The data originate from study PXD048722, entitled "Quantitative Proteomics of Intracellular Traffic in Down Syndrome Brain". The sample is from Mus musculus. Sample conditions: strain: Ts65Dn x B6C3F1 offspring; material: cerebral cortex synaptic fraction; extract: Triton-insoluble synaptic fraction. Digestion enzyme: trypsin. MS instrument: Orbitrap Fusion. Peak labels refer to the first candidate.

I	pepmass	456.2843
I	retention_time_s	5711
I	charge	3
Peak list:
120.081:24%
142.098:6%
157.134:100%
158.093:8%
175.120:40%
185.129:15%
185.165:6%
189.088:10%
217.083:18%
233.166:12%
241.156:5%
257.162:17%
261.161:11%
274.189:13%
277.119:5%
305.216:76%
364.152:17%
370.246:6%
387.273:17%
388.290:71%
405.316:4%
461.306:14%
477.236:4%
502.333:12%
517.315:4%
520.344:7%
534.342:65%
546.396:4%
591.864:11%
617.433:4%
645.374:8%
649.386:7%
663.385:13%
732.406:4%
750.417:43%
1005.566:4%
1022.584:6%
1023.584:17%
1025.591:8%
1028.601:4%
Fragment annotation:
* 175.120 = y1
* 274.189 = y2
* 387.273 = y3
* 534.342 = y4
* 663.385 = y5
* 750.417 = y6
* 591.864 = y7^2+
* 185.129 = b2
* 617.433 = b3
* 158.093 = y1-NH3
* 257.162 = y2-NH3
* 370.246 = y3-NH3
* 517.315 = y4-NH3
* 645.374 = y5-H2O
* 732.406 = y6-H2O
* 157.134 = a2
* 189.088 = internal-SE-CO
* 217.083 = internal-SE
* 233.166 = internal-FL-CO
* 261.161 = internal-FL
* 277.119 = internal-EF
* 364.152 = internal-SEF
* 477.236 = internal-SEFL
* 502.333 = internal-K(tmtpro)S-H2O
* 520.344 = internal-K(tmtpro)S
* 546.396 = internal-LK(tmtpro)
* 649.386 = internal-K(tmtpro)SE
* 120.081 = imm(F)
* 305.216 = intact tag
Putative IDs:
1) ALK(tmtpro)SEFLVR (prob. 0.99)
Formula: C57[13C]7H108N14[15N]2O16
Calculated monoisotopic mass: 1365.8305 Da
Precursor error: +0.4 ppm
Intensity explained: 80%
Backbone bonds with an ion: 7 of 8